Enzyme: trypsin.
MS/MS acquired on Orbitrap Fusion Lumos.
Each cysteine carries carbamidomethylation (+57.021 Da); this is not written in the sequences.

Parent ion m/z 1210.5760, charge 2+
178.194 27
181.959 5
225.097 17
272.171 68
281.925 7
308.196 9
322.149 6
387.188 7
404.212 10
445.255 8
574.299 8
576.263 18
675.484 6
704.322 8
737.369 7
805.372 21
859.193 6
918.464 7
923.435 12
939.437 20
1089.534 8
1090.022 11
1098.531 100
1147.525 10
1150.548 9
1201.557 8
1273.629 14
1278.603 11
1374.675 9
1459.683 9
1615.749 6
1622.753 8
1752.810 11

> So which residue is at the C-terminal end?
Lysine, symbol K.

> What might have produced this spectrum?
SHPPLHEYADLNQLTQGDQEK (0.99)

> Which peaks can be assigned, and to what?
225.097: b_2 | 308.196: int(PPL) | 322.149: b_3 | 387.188: y_3-NH3 | 404.212: y_3 | 445.255: int(HPPL) | 574.299: int(PPLHE) | 576.263: y_5 | 704.322: y_6 | 805.372: y_7 | 918.464: y_8 | 1089.534: y_19-H2O++ | 1090.022: y_19-NH3++ | 1098.531: y_19++ | 1147.525: b_10 | 1201.557: precursor-H2O++ | 1273.629: y_11 | 1459.683: y_13 | 1622.753: y_14

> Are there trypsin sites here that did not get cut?
Zero.